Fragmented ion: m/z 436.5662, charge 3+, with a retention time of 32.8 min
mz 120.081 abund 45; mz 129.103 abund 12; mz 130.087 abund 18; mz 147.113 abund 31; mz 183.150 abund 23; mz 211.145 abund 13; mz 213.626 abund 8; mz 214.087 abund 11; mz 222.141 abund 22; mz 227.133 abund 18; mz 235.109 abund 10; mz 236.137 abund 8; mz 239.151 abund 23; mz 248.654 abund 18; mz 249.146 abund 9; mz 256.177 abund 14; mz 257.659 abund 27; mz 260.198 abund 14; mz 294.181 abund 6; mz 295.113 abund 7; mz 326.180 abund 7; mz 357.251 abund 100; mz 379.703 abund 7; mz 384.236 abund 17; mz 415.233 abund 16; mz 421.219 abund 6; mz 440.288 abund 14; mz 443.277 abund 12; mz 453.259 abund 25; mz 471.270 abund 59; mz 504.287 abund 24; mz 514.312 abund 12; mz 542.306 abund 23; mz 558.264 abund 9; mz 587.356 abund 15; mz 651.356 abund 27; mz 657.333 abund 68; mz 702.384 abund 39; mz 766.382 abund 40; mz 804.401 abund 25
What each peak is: 120.081 -> immonium F, 129.103 -> y1-H2O+, 130.087 -> y1-NH3+, 147.113 -> y1+, 183.150 -> int. PL-CO, 211.145 -> int. PL, 227.133 -> b4-H2O++, 236.137 -> b4++, 239.151 -> b2-NH3+, 256.177 -> b2+, 260.198 -> y2+, 294.181 -> y5-CH4SO++, 295.113 -> int. FM(ox), 326.180 -> y5++, 357.251 -> y3+, 384.236 -> b3+, 415.233 -> p-CH4SO+++, 440.288 -> y4-CH4SO+, 443.277 -> a4+, 453.259 -> b4-H2O+, 471.270 -> b4+, 504.287 -> y4+, 514.312 -> a5+, 542.306 -> b5+, 587.356 -> y5-CH4SO+, 651.356 -> y5+, 657.333 -> b6+, 702.384 -> y6-CH4SO+, 766.382 -> y6+, 804.401 -> b7+
ID: VRQSADFM(ox)PLK
Confidence: very strong
PTMs: oxidation on M8
Molecular formula: C57H94N16O17S
Matched intensity: 85%
Cleavages seen: 9 of 10
Protein match: Atypical kinase COQ8A, mitochondrial (COQ8A, Q8NI60)
Species: Homo sapiens
Neutral mass: 1306.677 Da

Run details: Organism: Homo sapiens. Proteins were subjected to digestion with trypsin. Precursor fragmentation: HCD.